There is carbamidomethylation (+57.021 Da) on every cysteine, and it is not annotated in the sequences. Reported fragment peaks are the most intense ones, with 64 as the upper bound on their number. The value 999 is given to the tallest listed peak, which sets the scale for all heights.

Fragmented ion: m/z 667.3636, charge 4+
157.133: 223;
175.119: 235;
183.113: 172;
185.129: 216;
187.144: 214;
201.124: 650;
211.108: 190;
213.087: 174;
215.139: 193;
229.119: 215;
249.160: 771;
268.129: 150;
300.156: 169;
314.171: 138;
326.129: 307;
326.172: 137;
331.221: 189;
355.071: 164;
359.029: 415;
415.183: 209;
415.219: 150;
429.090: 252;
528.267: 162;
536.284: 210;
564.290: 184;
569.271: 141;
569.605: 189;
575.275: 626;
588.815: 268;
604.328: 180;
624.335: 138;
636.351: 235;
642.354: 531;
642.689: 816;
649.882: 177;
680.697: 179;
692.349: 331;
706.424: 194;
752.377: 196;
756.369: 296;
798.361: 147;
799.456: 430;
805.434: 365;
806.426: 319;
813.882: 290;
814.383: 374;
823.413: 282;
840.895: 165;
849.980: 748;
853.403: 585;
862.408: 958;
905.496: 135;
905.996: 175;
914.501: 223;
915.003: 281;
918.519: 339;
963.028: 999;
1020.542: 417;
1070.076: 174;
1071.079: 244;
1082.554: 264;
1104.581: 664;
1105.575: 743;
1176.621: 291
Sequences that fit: {"LAETLVDPETGEILAEKGQILDRR": 0.99}
Modified residues: none
Calculated mass: 2665.4287 Da
Precursor mass error: -1.3 ppm
Backbone bonds with an ion: 13 of 23
Observed mass: 2665.425 Da
Fragment assignments: 157.13 [a2] | 175.12 [y1] | 185.13 [b2] | 300.16 [internal-GEI] | 314.17 [b3] | 331.22 [y2] | 415.22 [b4] | 642.35 [y17^3] | 642.69 [y17^3 iso1] | 649.88 [y11^2] | 680.70 [y18^3] | 706.42 [y12^2] | 799.46 [y14^2] | 849.98 [y15^2] | 905.50 [y16-18^2] | 906.00 [y16-17^2] | 914.50 [y16^2] | 915.00 [y16^2 iso1] | 963.03 [y17^2] | 1020.54 [y18^2] | 1070.08 [y19^2]

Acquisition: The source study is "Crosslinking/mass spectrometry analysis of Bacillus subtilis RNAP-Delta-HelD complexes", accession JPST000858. Sulfo-SDA photo-crosslinking, SDS-PAGE band excision, in-gel digestion, StageTip desalting; 10% injected directly, 90% SEC-fractionated (Superdex Peptide); C18 nanoLC, Orbitrap Fusion Lumos DDA, HCD, charge 3-7+. Sample conditions: organism: Bacillus subtilis; material: purified RNA polymerase complex; genotype: RNAP from helD and rpoE (delta) deletion strain; treatment: none (RNAP alone); extract: unfractionated digest (10%). The sample was digested using trypsin. Acquisition instrument: Orbitrap Fusion Lumos.